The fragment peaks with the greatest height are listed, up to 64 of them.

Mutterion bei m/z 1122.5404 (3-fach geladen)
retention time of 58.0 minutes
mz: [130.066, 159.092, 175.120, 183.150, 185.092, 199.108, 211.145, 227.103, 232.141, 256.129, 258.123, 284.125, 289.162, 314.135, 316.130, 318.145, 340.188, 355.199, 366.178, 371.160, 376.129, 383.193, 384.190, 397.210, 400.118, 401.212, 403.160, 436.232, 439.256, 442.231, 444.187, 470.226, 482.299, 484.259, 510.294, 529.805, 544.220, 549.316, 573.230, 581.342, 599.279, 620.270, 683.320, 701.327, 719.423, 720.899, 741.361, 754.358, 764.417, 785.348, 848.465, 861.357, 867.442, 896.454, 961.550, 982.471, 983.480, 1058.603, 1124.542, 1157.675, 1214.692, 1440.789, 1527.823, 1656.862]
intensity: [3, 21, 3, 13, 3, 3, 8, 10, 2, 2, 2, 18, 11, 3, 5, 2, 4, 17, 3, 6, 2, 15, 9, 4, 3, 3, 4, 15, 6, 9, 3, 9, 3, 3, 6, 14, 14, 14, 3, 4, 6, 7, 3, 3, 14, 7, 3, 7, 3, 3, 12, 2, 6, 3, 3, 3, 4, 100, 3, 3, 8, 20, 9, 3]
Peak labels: y1 +R 175.12; y2 +G 232.14; y3 +G 289.16; y4 +F 436.23; y5 +I 549.32; y7 +GI 719.42; y8 +E 848.47; y9 +I 961.55; y10 +P 1058.60; y10²⁺ 529.81; y11 +V 1157.68; y12 +G 1214.69; y14 +PE 1440.79; y14²⁺ 720.90; y15 +S 1527.82; y15²⁺ 764.42; y16 +E 1656.86; b3 +FC[Trioxidation]T 400.12; int(PI-CO) 183.15; int(SP) 185.09; int(TP) 199.11; int(PI) 211.15; int(PE) 227.10; int(PAS) 256.13; int(AW) 258.12; int(PEG) 284.13; int(ESP) 314.14; int(WE) 316.13; int(PIE) 340.19; int(SPEG) 371.16; int(SQC[Carbamidomethyl]) 376.13; int(PEGV) 383.19; int(PASQ) 384.19; int(PIEG) 397.21; int(WES) 403.16; int(PIID) 439.26; int(DAAW) 444.19; int(C[Carbamidomethyl]PII) 484.26; int(PIIDA) 510.29; int(PASQC[Carbamidomethyl]) 544.22; immonium W 159.09
Top candidate: FC[Trioxidation]TPASQC[Carbamidomethyl]PIIDAAWESPEGVPIEGIIFGGR
ID confidence: good, 85%
Lower-ranked matches: anything else - speculative, 15%
Modifications: trioxidation on C2 and carbamidomethylation on C8
Calculated mass: 3364.5744 Da
Error: +7.4 ppm
Matched intensity: 79%
Bonds covered: 15 of 30
Taxon: Homo sapiens
Order taken from the database: F1-T3, P4-W15, P18-E19, G25-I26

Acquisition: Taxon: Homo sapiens. Protease used: trypsin. Note that the data were acquired on Q Exactive with HCD fragmentation.